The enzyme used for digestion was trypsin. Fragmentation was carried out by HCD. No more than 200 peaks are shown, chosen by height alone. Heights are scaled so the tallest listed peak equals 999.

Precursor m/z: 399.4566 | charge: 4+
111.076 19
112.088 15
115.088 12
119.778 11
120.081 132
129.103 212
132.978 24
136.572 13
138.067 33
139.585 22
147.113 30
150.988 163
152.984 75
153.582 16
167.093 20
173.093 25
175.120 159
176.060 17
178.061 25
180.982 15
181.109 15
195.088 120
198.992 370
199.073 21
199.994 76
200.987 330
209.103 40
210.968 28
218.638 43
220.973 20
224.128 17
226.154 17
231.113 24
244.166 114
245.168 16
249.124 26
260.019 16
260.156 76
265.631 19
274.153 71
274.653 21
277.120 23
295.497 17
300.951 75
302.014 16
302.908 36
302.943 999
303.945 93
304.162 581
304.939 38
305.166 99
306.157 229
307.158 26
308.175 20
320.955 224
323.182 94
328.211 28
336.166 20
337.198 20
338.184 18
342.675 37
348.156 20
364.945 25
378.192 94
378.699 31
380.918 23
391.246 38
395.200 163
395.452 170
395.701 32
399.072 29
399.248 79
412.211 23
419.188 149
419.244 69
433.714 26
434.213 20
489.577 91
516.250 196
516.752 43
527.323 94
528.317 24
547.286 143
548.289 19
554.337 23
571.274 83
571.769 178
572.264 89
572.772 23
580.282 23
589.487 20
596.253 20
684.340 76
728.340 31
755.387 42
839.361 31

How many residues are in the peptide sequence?
It contains 13 residues.

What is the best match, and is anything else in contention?
KGHIQFEAHKDER [very high]

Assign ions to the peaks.
112.088 [immonium R-17], 120.081 [immonium F], 153.582 [b3-17^2], 175.120 [y1], 218.638 [b4^2], 265.631 [y4-17^2], 274.153 [b5-17^2], 274.653 [b5-17^2 isotope], 304.162 [y2], 305.166 [y2 isotope], 306.157 [b3-17], 307.158 [b3-17 isotope], 308.175 [internal GHI], 323.182 [b3], 337.198 [internal AHK], 342.675 [y5^2], 348.156 [internal FEA], 378.192 [y6^2], 395.200 [prec-17^4], 395.452 [prec-17^4 isotope], 395.701 [prec-17^4 2nd isotope], 412.211 [b7-17^2], 419.188 [y3], 419.244 [b4-17], 433.714 [y7-18^2], 434.213 [y7-18^2 isotope], 489.577 [y12^3], 516.250 [y8^2], 516.752 [y8^2 isotope], 547.286 [y4], 548.289 [y4 isotope], 571.274 [y9-18^2], 571.769 [y9-17^2], 580.282 [y9^2], 684.340 [y5], 755.387 [y6]

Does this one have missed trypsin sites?
2, located after K1 and K10.